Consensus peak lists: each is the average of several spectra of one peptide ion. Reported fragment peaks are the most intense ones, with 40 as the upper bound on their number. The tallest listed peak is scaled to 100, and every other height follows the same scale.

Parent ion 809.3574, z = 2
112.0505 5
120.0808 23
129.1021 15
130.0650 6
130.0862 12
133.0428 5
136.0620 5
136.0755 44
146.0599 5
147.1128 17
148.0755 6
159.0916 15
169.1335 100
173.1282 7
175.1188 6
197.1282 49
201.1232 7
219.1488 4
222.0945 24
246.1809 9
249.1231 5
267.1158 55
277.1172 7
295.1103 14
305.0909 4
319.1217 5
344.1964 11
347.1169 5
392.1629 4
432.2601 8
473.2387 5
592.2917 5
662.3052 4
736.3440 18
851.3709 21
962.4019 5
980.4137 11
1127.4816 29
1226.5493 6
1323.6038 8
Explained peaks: 147.1128 [y1] | 246.1809 [y2] | 432.2601 [y3] | 592.2917 [y4] | 736.3440 [y6] | 851.3709 [y7] | 980.4137 [y8] | 1127.4816 [y9] | 1226.5493 [y10] | 1323.6038 [y11] | 662.3052 [y11^2] | 295.1103 [b2] | 392.1629 [b3] | 129.1021 [y1-H2O] | 130.0862 [y1-NH3] | 962.4019 [y8-H2O] | 267.1158 [a2] | 169.1335 [int. PV-CO] | 197.1282 [int. PV] | 249.1231 [int. FE-CO] | 277.1172 [int. FE] | 305.0909 [int. GSC[+57.0215]] | 319.1217 [int. C[+57.0215]W-CO] | 344.1964 [int. PVF] | 347.1169 [int. C[+57.0215]W] | 473.2387 [int. PVFE] | 120.0808 [F immonium] | 133.0428 [C(cam) immonium] | 136.0755 [Y immonium] | 159.0916 [W immonium]
Peptide: MYPVFEN[+0.9840]GSC[+57.0215]WVK
Confidence in the match: secure, 99%
Mods: deamidation on N7 and carbamidomethylation on C10 | Calculated mass: 1616.7003 Da | Intensity explained: 87% | Bonds covered: 10 of 12 | Order taken from the database: M1-Y2, G8-S9

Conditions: The sample material stems from Escherichia coli. Fragmentation was carried out by HCD.